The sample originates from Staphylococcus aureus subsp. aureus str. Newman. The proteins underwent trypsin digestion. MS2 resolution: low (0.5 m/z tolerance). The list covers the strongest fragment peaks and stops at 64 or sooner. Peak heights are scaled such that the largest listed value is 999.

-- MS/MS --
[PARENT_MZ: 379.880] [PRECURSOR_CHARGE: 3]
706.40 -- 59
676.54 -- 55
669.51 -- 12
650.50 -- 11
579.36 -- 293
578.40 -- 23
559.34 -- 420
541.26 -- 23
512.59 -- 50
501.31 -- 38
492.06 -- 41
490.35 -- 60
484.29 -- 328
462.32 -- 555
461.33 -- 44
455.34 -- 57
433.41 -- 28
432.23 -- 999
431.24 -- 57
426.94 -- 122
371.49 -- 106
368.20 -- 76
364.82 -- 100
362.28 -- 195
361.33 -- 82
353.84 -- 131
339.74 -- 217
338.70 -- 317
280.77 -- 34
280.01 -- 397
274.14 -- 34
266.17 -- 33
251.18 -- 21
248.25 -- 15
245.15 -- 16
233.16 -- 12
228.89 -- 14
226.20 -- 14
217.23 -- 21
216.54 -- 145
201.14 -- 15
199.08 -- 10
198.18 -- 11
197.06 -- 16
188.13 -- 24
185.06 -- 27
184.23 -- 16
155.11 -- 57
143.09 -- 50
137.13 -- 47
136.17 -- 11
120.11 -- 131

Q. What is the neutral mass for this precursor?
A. The value is 1136.618 Da, the product of (m/z − 1.00728) and 3.

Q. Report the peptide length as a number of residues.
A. Length: 10 residues.

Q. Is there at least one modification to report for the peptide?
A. Yes, the peptide has a heavy SILAC label on K1 and a heavy SILAC label on K10.

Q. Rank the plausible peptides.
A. K[Label:13C(6)15N(2)]PDLPFGGYK[Label:13C(6)15N(2)]
Confidence: high, 99%

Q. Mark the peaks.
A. 120.11 is Imm-F; 137.13 is y_1-H2O; 155.11 is y_1; 188.13 is y_3++; 216.54 is y_4++; 280.01 is b_5++; 338.70 is y_6++; 353.84 is b_6++; 432.23 is y_4; 433.41 is y_4 iso1; 462.32 is b_4; 501.31 is y_9++; 559.34 is b_5; 579.36 is y_5; 706.40 is b_6

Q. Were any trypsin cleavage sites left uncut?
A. No missed sites.